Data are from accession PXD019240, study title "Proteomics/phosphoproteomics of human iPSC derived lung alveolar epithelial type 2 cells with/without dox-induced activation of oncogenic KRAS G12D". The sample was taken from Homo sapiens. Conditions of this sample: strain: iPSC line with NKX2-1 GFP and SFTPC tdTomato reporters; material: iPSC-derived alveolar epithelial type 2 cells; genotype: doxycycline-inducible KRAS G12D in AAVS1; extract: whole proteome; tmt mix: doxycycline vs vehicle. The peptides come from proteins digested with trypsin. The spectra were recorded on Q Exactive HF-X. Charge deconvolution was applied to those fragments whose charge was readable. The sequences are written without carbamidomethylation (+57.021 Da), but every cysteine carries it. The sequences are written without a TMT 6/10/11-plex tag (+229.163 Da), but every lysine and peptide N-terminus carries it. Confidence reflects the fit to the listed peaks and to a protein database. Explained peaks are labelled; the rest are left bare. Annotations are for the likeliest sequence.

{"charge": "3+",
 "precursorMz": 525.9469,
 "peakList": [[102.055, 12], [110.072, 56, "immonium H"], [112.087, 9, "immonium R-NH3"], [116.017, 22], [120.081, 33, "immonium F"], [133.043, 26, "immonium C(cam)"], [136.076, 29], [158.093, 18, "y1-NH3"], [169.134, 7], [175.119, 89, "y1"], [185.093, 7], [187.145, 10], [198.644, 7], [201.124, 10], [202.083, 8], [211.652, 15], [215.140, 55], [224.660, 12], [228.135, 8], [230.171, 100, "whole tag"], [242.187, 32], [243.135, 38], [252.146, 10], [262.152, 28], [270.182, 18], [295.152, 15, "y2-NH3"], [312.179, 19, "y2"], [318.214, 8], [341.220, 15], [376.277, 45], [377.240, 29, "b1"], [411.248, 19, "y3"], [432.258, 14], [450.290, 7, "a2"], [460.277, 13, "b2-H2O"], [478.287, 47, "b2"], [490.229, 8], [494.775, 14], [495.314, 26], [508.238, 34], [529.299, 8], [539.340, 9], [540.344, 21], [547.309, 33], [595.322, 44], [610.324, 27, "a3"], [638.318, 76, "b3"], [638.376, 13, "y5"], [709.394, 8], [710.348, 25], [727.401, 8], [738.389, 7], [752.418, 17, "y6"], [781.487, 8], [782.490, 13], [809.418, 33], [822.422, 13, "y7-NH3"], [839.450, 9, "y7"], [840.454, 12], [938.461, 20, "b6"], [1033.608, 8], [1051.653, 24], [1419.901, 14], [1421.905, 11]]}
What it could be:
* FTCVSNLNVHR (secure)
Modified residues: only the fixed ones; Formula: C65[13C]4H111N20[15N]O19S; Precursor mass error: -0.1 ppm; Matched intensity: 46%; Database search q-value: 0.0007; From protein: Zinc finger protein 672 (ZNF672, Q499Z4); Location: 348-358; Species: Homo sapiens; Measured neutral mass: 1574.819 Da; Order taken from the database: L7-N8